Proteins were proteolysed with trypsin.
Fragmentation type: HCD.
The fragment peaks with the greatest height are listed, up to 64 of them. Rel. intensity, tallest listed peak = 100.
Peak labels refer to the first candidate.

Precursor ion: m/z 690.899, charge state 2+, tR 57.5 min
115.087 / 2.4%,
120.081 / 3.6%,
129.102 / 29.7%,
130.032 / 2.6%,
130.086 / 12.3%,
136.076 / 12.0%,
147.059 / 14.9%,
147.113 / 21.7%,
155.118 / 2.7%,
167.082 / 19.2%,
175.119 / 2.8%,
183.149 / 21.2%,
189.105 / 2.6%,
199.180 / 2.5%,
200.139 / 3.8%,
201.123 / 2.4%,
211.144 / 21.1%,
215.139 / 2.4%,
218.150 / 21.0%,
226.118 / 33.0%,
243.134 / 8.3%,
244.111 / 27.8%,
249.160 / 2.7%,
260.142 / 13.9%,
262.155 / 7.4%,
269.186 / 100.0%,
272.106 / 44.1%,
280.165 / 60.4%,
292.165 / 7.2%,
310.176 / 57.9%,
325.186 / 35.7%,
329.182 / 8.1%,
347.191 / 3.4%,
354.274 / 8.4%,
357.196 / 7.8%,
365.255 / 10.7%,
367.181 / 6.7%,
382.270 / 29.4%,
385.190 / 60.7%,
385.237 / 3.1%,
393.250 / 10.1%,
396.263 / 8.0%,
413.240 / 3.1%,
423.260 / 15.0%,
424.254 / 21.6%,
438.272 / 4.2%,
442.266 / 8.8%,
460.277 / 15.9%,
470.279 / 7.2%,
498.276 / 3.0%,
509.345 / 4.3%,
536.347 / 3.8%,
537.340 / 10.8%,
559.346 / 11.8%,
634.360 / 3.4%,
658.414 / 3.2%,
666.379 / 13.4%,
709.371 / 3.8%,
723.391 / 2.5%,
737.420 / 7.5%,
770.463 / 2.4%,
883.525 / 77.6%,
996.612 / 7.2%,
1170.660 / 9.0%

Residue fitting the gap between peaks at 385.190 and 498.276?
The gap equals 113.086 and corresponds to leucine or isoleucine (L/I), which has a residue mass of 113.084.

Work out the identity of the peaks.
147.113 → y1
218.150 → y2
347.191 → y3
460.277 → y4
559.346 → y5
658.414 → y6
883.525 → y8
442.266 → y8^2
996.612 → y9
1170.660 → y10
634.360 → y11^2
211.144 → b2
385.190 → b3
498.276 → b4
723.391 → b6
129.102 → y1-H2O
130.086 → y1-NH3
200.139 → y2-H2O
201.123 → y2-NH3
329.182 → y3-H2O
367.181 → b3-H2O
183.149 → a2
357.196 → a3
470.279 → a4
325.186 → internal-PQV
413.240 → internal-VLEA
424.254 → internal-PQVV
438.272 → internal-IPQV
537.340 → internal-PQVVL
666.379 → internal-PQVVLE
709.371 → internal-PC(pam)IPQV

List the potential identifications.
LPC(pam)IPQVVLEAK
Est. probability: 90%
Could also be: n/a